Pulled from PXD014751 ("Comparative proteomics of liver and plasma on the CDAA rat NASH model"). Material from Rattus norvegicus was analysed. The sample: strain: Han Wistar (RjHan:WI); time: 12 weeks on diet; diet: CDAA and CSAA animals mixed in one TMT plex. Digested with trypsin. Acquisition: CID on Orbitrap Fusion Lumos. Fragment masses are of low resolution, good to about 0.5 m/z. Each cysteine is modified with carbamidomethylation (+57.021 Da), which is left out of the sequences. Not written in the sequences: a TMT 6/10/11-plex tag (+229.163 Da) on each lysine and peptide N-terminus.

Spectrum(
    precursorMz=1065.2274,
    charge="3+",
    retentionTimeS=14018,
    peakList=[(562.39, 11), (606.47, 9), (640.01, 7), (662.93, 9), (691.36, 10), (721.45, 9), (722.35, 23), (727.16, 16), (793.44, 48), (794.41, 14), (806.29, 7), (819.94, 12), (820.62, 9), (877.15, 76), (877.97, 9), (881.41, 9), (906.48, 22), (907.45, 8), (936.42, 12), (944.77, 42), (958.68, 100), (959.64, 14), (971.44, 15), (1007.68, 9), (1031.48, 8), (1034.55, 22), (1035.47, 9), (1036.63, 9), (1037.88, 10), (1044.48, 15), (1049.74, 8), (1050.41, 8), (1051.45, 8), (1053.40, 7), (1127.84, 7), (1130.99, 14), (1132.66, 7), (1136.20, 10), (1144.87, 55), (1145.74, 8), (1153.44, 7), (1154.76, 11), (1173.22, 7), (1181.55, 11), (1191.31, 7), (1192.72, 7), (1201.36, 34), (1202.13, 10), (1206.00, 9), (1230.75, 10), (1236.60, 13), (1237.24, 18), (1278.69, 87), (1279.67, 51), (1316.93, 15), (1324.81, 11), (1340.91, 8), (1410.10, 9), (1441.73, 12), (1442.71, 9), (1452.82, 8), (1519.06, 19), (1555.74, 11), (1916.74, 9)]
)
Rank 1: REPLGVCLGIGAWNYPFQIACWK (confidence 99%)
Theoretical neutral mass: 3192.6771 Da
Precursor error: -5.2 ppm
Explained intensity: 69%
Neutral mass: 3192.660 Da
Order not fixed by the main ion series: R1-V6, C7-L8
Annotation: y2+ = 562.39, b9++ = 606.47, y8++ = 640.01, b10++ = 662.93, b11++ = 691.36, y9++ = 721.45, y3+ = 722.35, b12++ = 727.16, y4+ = 793.44, y4+ iso1 = 794.41, b13++ = 819.94, b14++ = 877.15, b6+ = 881.41, y5+ = 906.48, y5+ iso1 = 907.45, b15++ = 958.68, y6+ = 1034.55, y6+ iso1 = 1035.47, b18++ = 1144.87, b8+ = 1154.76, y7+ = 1181.55, b19++ = 1201.36, b20++ = 1236.60, y8+ = 1278.69, y8+ iso1 = 1279.67, b21++ = 1316.93, b10+ = 1324.81, b22++ = 1410.10, y9+ = 1441.73, y9+ iso1 = 1442.71, b12+ = 1452.82, y10+ = 1555.74